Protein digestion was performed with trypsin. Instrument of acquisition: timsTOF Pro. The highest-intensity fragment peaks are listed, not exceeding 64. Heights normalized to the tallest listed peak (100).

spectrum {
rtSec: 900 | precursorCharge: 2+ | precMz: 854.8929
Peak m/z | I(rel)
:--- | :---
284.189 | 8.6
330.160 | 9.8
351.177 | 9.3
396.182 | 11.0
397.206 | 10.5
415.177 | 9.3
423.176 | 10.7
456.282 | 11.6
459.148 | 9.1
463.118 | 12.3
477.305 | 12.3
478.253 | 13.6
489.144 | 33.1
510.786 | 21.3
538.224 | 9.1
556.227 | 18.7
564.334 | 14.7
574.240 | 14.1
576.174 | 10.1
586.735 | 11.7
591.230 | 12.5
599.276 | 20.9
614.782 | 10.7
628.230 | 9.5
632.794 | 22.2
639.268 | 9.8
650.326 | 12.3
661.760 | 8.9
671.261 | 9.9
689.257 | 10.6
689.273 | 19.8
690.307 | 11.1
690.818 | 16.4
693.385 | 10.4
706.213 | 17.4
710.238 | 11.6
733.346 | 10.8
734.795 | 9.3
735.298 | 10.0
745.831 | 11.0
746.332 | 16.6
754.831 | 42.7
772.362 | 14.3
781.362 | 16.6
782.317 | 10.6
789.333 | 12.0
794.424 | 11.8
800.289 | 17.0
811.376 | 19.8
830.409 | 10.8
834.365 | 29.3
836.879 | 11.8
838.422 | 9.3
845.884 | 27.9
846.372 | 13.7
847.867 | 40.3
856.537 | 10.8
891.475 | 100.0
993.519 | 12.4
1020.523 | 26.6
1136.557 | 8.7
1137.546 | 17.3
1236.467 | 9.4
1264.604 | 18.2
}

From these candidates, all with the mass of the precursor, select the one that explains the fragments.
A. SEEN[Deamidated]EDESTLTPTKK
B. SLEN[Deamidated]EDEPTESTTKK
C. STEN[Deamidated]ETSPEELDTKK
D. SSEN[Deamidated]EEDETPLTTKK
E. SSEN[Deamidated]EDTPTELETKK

Answer: B

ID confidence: 99%
Assignments: 891.48 y8; 754.83 y13(2+); 489.14 EN[Deamidated]ED internal; 845.88 p-H2O(2+); 1020.52 y9; 632.79 y11(2+); 811.38 y14(2+); 556.23 b5-H2O; 1264.60 y11; 800.29 b7-H2O; 746.33 y13-NH3(2+); 564.33 y5; 574.24 b5; 846.37 p-NH3(2+); 477.31 y4; 794.42 y7; 690.31 y12(2+); 745.83 y13-H2O(2+); 689.26 b6; 693.39 y6; 671.26 b6-H2O; 330.16 b3